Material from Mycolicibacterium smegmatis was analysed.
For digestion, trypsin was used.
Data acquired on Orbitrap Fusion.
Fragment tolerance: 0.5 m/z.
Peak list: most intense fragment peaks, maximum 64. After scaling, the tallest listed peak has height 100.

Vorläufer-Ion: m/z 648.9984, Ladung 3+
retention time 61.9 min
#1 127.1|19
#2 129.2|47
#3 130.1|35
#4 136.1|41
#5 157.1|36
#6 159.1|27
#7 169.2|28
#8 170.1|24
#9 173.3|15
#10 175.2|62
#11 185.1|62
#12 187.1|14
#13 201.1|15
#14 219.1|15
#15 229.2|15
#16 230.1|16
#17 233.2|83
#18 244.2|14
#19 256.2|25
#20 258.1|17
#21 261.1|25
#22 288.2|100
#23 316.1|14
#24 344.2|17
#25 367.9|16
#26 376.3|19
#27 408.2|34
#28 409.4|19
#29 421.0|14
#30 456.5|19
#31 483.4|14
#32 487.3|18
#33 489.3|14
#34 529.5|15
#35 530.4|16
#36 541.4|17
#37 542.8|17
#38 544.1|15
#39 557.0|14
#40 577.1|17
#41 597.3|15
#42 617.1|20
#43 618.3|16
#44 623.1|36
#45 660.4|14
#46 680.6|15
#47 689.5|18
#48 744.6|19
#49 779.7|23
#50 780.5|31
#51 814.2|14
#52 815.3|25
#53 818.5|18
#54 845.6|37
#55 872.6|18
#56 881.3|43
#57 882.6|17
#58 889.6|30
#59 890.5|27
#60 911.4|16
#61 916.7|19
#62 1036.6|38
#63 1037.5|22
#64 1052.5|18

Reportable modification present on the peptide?
No modification to report.

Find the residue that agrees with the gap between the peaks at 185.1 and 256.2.
Here the gap is 71.1, a match for alanine (A) with its residue mass of 71.0.

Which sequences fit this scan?
1. LAAMAQDLAERDSGIDLR, 0.99

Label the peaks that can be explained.
a2 or y1-H2O 157.1, y1 175.2, b2 185.1, b3 256.2, y2 288.2, y11²⁺ 623.1, y6 660.4, y12²⁺ 680.6, y13²⁺ 744.6, y15²⁺ 845.6, y16²⁺ 881.3, y17²⁺ 916.7